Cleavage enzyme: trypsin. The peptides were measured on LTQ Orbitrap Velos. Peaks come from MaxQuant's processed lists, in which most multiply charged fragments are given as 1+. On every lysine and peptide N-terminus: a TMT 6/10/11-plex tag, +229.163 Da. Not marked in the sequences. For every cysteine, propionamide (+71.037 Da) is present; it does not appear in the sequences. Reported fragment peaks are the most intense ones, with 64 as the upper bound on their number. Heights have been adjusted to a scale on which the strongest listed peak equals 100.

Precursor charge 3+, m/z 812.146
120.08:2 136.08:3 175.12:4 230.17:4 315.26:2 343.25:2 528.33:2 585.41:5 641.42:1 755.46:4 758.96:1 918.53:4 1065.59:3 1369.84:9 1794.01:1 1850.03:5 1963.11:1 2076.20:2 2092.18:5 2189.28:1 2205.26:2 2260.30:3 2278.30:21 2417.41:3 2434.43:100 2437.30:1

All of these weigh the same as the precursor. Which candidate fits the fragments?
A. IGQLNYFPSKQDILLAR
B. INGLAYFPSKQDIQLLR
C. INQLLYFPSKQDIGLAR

A, sequence IGQLNYFPSKQDILLAR. Compare the matched b and y ions: 17 for A, 4 for B and 6 for C.

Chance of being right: 0.99
Annotation: precursor at 2434.43, y10 at 1369.84, b12 at 1850.03, y5 at 585.41, y16 at 2092.18, b5 at 755.46, b6 at 918.53, cleaved tag at 230.17, y1 at 175.12, b16 at 2260.30, immonium Y at 136.08, b7 at 1065.59, b1 at 343.25, immonium F at 120.08, b14 at 2076.20, a1 at 315.26, b3 at 528.33, y11++ at 758.96, b4 at 641.42, y13 at 1794.01, b15 at 2189.28, b13 at 1963.11